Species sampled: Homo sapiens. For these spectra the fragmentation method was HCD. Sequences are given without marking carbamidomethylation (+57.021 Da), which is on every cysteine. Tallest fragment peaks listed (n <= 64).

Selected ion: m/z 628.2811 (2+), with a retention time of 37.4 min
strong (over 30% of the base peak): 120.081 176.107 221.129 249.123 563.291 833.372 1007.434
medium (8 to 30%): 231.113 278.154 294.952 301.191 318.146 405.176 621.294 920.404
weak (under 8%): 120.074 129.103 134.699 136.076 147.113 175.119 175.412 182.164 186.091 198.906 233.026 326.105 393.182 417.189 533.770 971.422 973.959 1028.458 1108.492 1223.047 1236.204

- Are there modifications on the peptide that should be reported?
  No modifications to list.

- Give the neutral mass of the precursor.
  Neutral mass = 2 × (m/z − 1.00728) = 1254.548 Da.

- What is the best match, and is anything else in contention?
  FTSSPDLDDMK (0.99)

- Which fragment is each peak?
  147.113 = y1+ +K, 278.154 = y2+ +M, 393.182 = y3+ +D, 621.294 = y5+ +LD, 833.372 = y7+ +PD, 417.189 = y7++, 920.404 = y8+ +S, 1007.434 = y9+ +S, 1108.492 = y10+ +T, 249.123 = b2+ +FT, 129.103 = y1-H2O+, 231.113 = b2-H2O+, 318.146 = b3-H2O+, 405.176 = b4-H2O+, 221.129 = a2+, 120.081 = immonium F

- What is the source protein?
  Rho-related BTB domain-containing protein 2 (RHOBTB2, Q9BYZ6), residues 563 to 573.

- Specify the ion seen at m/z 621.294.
  The signal at m/z 621.294 corresponds to y5+, namely the last 5 residues (LDDMK), charge 1+.

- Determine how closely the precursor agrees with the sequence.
  The calculated value is m/z 628.2792, and the resulting error is +3.0 ppm.